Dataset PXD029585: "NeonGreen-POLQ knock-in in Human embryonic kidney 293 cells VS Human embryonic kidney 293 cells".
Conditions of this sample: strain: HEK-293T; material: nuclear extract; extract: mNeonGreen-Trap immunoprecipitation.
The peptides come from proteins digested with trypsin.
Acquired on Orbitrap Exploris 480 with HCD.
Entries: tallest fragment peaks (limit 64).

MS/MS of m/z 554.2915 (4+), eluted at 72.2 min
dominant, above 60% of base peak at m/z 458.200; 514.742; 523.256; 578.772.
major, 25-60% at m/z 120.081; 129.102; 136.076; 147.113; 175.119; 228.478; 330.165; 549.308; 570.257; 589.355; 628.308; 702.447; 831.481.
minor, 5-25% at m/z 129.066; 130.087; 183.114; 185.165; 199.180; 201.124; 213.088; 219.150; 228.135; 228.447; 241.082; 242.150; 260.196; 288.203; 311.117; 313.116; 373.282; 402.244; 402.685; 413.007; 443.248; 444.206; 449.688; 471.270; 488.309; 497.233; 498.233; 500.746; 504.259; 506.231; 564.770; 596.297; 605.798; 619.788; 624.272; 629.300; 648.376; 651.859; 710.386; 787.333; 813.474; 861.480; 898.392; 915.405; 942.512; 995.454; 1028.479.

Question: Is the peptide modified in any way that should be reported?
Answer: Negative.

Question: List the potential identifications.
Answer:
- KENDHYQLQVQELTDLLK (prob. 0.99)

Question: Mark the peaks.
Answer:
b9^2 578.77
b7^2 458.20
b8^2 514.74
y5 589.36
y7 831.48
y1-18 129.10
Y immonium 136.08
b9-17^2 570.26
y6 702.45
int. LTD 330.17
y1 147.11
b10^2 628.31
y4 488.31
b8 1028.48
b6 787.33
y2 260.20
b7 915.41
y8-17 942.51
b7-17^2 449.69
b5 624.27
y8-18^2 471.27
b8-17^2 506.23
y1-17 130.09
int. QV 228.14
b10-17^2 619.79
y3 373.28
int. QL 242.15
y7-18 813.47
int. LTDL 443.25

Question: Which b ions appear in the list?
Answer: b5, b6, b7, b8, b9 and b10.

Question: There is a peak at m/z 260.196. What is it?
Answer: m/z: 260.196 | Ion: y2 | Description: the last 2 residues (LK), charge 1+